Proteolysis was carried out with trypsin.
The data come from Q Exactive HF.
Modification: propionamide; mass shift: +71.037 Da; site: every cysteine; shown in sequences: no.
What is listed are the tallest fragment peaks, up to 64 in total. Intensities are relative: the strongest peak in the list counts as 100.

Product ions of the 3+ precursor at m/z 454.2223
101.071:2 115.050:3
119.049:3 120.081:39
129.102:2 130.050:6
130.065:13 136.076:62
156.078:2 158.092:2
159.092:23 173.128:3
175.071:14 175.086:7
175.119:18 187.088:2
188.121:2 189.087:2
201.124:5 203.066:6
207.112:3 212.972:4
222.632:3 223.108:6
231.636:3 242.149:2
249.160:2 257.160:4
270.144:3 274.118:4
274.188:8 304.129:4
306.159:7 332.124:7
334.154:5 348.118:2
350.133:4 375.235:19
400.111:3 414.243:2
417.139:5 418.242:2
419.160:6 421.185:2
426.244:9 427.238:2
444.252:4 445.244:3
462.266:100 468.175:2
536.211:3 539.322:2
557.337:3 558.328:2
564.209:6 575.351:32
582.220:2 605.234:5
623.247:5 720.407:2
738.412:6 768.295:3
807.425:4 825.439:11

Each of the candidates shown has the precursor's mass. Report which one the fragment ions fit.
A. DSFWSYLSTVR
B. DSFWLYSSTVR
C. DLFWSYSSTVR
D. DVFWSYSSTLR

DSFWSYLSTVR, candidate A.

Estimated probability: 0.99
Annotation: imm. F = 120.081, imm. Y = 136.076, y1-NH3 = 158.092, imm. W = 159.092, int LS-CO = 173.128, a2 = 175.071, y1 = 175.119, y3 2+ = 188.121, int ST = 189.087, int LS = 201.124, b2 = 203.066, y4-H2O 2+ = 222.632, y4 2+ = 231.636, y2-NH3 = 257.160, int WS = 274.118, y2 = 274.188, int FW-CO = 306.159, b3-H2O = 332.124, int FW = 334.154, b3 = 350.133, y3 = 375.235, int SFW = 421.185, y4-H2O = 444.252, y4-NH3 = 445.244, y4 = 462.266, b4 = 536.211, y5-H2O = 557.337, y5-NH3 = 558.328, y5 = 575.351, b5-H2O = 605.234, b5 = 623.247, y6-H2O = 720.407, y6 = 738.412, b6-H2O = 768.295, y7-H2O = 807.425, y7 = 825.439